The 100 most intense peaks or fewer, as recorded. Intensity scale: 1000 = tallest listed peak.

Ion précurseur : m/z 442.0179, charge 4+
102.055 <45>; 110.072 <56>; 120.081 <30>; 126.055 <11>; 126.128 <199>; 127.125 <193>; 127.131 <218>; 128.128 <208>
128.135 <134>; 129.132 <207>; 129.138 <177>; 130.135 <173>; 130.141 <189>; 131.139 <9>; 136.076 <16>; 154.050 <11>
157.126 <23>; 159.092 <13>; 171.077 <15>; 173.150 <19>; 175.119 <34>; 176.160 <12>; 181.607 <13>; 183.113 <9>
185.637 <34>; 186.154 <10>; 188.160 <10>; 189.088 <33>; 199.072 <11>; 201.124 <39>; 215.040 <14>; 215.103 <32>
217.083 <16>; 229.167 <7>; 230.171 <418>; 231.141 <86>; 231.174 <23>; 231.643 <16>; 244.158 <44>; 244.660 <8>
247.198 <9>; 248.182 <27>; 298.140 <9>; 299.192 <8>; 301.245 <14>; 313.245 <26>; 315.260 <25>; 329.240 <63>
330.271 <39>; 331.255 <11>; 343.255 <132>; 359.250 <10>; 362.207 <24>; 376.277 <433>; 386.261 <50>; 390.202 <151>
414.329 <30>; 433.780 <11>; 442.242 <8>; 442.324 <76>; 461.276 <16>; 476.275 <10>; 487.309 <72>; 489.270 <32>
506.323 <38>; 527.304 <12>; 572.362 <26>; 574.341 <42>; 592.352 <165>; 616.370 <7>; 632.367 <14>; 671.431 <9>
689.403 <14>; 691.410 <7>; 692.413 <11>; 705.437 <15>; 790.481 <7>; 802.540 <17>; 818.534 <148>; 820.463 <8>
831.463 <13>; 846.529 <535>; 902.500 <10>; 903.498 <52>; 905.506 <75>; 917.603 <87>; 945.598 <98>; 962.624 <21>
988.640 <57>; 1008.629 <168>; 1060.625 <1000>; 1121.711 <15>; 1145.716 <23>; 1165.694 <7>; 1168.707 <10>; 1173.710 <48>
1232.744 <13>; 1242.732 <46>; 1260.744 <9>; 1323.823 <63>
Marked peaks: {"376.28": "y1", "592.35": "y3", "705.44": "y4", "820.46": "y5", "390.20": "b1", "489.27": "b2", "846.53": "b3", "945.60": "b4", "1060.63": "b5", "1173.71": "b6", "1260.74": "b7", "359.25": "y1-NH3", "487.31": "y2-H2O", "244.16": "y2-H2O++", "574.34": "y3-H2O", "902.50": "y6-NH3", "1242.73": "b7-H2O", "362.21": "a1", "461.28": "a2", "818.53": "a3", "917.60": "a4", "1145.72": "a6", "1232.74": "a7", "183.11": "int(LS-H2O)", "189.09": "int(SE-CO)", "199.07": "int(SE-H2O)", "201.12": "int(LS)", "215.10": "int(VD)", "217.08": "int(SE)", "572.36": "int(K[TMT6plex]VD)", "671.43": "int(VK[TMT6plex]VD)", "102.06": "E immonium", "230.17": "tag ion", "126.13": "reporter", "127.13": "reporter", "127.13": "reporter", "128.13": "reporter", "128.14": "reporter", "129.13": "reporter", "129.14": "reporter", "130.14": "reporter", "130.14": "reporter", "131.14": "reporter", "231.17": "tag ion iso1", "244.66": "y2-H2O++ iso1"}
Potential peptides:
* [TMT6plex]-C[Carbamidomethyl]VK[TMT6plex]VDLSEK[TMT6plex]: confident, 99%
Modified residues: a TMT 6/10/11-plex tag on the N-terminus, carbamidomethylation on C1, a TMT 6/10/11-plex tag on K3 and a TMT 6/10/11-plex tag on K9
Formula: C69[13C]12H140N15[15N]3O22S
Monoisotopic mass: 1764.0424 Da
Error: +0.1 ppm
Matched intensity: 77%
Bonds covered: 8 of 8
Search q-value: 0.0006
Protein match: Matrin-3 (MATR3, P43243)
Residues the ladder does not order: none

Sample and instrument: Source species: Homo sapiens. The digesting enzyme was trypsin. Note that the instrument was Q Exactive HF-X. Fragment m/z values are singly charged equivalents where a charge could be assigned, and as recorded otherwise.